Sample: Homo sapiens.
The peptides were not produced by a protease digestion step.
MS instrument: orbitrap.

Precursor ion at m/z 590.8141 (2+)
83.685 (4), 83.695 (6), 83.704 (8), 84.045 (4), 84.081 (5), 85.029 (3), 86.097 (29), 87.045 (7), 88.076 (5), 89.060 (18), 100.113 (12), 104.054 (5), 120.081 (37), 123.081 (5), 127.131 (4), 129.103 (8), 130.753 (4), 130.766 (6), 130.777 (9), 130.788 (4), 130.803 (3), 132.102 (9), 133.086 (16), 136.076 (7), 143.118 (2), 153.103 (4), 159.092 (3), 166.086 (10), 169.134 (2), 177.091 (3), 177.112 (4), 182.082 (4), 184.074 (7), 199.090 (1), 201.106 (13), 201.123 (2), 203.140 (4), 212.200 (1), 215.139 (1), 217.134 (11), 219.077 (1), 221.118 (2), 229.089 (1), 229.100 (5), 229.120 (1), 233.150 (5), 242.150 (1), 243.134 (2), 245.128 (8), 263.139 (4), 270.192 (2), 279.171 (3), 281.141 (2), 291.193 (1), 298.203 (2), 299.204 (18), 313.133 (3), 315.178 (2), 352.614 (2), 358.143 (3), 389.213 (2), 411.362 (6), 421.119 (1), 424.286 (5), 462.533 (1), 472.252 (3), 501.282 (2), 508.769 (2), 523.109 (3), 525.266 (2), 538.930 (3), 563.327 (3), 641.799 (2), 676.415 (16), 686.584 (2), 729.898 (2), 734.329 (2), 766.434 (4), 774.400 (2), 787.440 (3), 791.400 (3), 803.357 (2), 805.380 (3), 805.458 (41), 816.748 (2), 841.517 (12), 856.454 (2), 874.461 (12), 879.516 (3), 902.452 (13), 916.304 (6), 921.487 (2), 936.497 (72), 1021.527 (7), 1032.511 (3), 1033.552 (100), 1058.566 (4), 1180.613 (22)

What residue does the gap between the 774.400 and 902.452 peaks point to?
The residue matching the gap of 128.052 is glutamine (Q), residue mass 128.059.

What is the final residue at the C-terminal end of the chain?
The residue is leucine or isoleucine (L/I).

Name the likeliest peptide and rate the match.
* FPMELRQFL - 0.99

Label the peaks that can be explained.
84.045 is imm E-H2O | 86.097 is imm L/I | 104.054 is imm M | 120.081 is imm F | 132.102 is y1 | 201.106 is int. PM-CO | 215.139 is int. EL-CO | 217.134 is a2 | 229.100 is int. PM | 243.134 is int. EL | 245.128 is b2 | 270.192 is int. LR | 279.171 is y2 | 358.143 is int. PME | 508.769 is y8-NH3++ | 525.266 is b8++ | 563.327 is y4 | 676.415 is y5 | 774.400 is b6 | 787.440 is y6-H2O | 805.458 is y6 | 874.461 is a7 | 902.452 is b7 | 936.497 is y7 | 1033.552 is y8 | 1180.613 is prec

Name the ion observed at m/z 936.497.
m/z 936.497, ion y7, the last 7 residues (MELRQFL), charge 1+.

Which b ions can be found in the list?
b2, b6, b7 and b8.

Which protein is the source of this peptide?
Signal transducer and activator of transcription 3 (STAT3, P40763), residues 26 to 34.

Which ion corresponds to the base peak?
Peak m/z 1033.552 -> y8: the last 8 residues (PMELRQFL), charge 1+.